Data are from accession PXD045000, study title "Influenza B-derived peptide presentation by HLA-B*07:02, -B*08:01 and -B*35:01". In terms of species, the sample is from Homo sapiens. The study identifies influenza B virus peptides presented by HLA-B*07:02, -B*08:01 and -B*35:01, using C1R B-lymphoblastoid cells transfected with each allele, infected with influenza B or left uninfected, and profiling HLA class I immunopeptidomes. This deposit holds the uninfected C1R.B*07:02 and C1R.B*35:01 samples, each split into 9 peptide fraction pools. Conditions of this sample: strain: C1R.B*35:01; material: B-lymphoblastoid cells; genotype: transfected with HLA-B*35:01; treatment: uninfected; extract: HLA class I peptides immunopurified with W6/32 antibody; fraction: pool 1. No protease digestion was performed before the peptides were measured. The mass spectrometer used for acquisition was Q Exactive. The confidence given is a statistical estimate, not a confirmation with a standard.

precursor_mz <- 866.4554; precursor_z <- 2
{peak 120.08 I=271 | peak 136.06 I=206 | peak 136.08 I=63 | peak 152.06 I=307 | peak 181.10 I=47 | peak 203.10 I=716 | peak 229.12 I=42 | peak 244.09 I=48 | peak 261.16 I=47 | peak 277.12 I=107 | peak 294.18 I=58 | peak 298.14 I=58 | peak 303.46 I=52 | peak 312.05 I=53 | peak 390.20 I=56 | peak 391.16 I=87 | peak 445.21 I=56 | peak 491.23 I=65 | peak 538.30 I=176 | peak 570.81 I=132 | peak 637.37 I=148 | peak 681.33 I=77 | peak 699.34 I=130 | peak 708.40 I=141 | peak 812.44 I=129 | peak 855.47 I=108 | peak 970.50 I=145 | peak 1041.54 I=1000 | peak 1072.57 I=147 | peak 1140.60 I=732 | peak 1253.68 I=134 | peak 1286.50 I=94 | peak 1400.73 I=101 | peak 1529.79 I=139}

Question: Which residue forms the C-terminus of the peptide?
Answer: S (serine).

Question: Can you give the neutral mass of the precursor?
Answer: 1730.896 Da. Working: subtract the proton mass 1.00728 from the m/z, then multiply by 2.

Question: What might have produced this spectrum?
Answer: VSTHIVAFDAVLFEPS [high]

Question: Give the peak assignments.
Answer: 120.08 is imm F; 203.10 is y2; 261.16 is internal LF; 277.12 is internal FE; 390.20 is internal LFE; 538.30 is b5; 570.81 is b11²⁺; 637.37 is b6; 708.40 is b7; 855.47 is b8; 970.50 is b9; 1041.54 is b10; 1140.60 is b11; 1253.68 is b12; 1529.79 is b14

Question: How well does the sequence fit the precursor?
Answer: That is an error of +4.8 ppm, since the calculated m/z is 866.4512.

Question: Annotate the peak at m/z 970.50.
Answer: The ion observed at m/z 970.50 is b9. It represents the first 9 residues (VSTHIVAFD), charge 1+.

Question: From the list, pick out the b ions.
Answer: b5, b6, b7, b8, b9, b10, b11, b12 and b14.